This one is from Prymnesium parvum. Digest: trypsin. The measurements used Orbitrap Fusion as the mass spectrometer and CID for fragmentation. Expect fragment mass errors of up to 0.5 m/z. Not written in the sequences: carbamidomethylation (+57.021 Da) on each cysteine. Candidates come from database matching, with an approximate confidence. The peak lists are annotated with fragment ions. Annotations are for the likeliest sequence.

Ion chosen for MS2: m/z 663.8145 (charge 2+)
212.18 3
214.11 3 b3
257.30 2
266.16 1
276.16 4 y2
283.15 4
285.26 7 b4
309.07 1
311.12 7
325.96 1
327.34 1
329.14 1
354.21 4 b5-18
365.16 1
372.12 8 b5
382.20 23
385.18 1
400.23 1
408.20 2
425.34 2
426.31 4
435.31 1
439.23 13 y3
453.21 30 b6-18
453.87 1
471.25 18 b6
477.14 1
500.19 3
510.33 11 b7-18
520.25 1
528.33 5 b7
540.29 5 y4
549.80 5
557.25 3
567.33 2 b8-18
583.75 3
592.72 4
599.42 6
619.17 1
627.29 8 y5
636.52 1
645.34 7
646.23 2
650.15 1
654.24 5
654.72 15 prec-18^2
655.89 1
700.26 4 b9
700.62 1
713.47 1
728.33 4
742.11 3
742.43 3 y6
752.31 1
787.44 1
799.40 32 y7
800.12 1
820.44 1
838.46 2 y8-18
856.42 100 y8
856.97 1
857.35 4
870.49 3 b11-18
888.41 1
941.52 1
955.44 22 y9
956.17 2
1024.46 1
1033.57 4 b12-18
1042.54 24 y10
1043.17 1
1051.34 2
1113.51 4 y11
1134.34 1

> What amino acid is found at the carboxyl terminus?
R (arginine).

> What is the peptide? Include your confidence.
* AAAASVGGDSTYTR [near certain, 99%]

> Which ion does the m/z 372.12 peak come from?
For m/z 372.12, the assignment is b5: the first 5 residues (AAAAS), charge 1+.